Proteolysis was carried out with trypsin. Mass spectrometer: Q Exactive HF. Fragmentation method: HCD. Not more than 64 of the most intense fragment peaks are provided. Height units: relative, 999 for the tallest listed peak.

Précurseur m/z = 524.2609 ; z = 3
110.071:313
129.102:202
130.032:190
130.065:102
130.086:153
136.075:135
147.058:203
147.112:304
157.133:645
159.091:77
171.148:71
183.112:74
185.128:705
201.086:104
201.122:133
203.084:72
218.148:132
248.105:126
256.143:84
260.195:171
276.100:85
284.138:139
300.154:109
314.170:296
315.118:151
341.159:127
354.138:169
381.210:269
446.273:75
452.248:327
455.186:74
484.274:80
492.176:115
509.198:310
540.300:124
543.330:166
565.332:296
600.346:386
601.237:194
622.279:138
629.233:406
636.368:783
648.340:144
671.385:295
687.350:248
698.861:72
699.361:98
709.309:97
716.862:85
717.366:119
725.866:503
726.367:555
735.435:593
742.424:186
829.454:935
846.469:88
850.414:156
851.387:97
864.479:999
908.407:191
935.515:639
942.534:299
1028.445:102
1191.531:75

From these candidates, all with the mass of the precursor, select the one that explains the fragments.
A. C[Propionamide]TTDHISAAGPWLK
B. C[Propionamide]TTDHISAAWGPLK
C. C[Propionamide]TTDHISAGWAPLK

The answer is A, C[Propionamide]TTDHISAAGPWLK.

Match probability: 0.99
Fragment matches: imm. H (110.071), y1-H2O (129.102), y1-NH3 (130.086), a1 (147.058), y1 (147.112), imm. W (159.091), a2 (248.105), y2 (260.195), b2 (276.100), b5 2+ (315.118), int(GPW) (341.159), int(TDH) (354.138), y3 (446.273), int(TTDH) (455.186), b4 (492.176), y10 2+ (540.300), y4 (543.330), y5 (600.346), a5 (601.237), b5 (629.233), y12 2+ (648.340), y6 (671.385), y13 2+ (698.861), y13 2+ iso1 (699.361), y7 (742.424), y8 (829.454), y9 (942.534), b10 (1028.445)
Probably mixed in: LAEVALAYAK [z=2] - b2 (185.128), y2 (218.148), b3 (314.170), y3 (381.210), y4 (452.248), b5 (484.274), y5 (565.332), y6 (636.368), y7 (735.435), y8 (864.479), y9 (935.515)